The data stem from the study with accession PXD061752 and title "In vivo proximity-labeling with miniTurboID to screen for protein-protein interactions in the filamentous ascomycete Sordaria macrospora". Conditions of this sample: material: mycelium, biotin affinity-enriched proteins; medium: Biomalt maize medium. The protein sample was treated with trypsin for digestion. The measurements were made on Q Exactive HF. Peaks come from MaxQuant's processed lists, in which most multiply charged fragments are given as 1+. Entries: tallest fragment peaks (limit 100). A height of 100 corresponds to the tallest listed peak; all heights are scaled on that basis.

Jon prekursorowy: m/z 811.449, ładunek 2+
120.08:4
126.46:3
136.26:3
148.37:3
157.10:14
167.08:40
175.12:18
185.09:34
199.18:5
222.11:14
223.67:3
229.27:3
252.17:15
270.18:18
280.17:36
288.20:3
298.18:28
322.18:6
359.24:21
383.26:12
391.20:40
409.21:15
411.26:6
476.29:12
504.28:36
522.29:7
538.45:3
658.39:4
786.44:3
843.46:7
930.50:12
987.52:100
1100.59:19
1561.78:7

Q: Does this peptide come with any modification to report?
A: Yes. The peptide carries the following: cyclisation to pyroglutamate on the N-terminus.

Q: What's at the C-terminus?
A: Arginine, R.

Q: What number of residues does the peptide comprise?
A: Its length is 17 residues.

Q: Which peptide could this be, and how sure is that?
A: [Gln->pyro-Glu]-QIPSLIGSGGAALDALR (prob. 99%)

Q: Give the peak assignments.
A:
  987.52 y11+
  391.20 b4-H2O+
  167.08 internal PS-H2O
  280.17 internal IPS-H2O
  504.28 b5-H2O+
  185.09 internal PS
  298.18 internal IPS
  359.24 y3+
  1100.59 y12+
  175.12 y1+
  409.21 b4+
  157.10 internal PS-CO
  930.50 y10+
  843.46 y9+
  522.29 b5+
  322.18 b3+
  411.26 internal IPSL
  658.39 y6+
  288.20 y2+
  786.44 y8+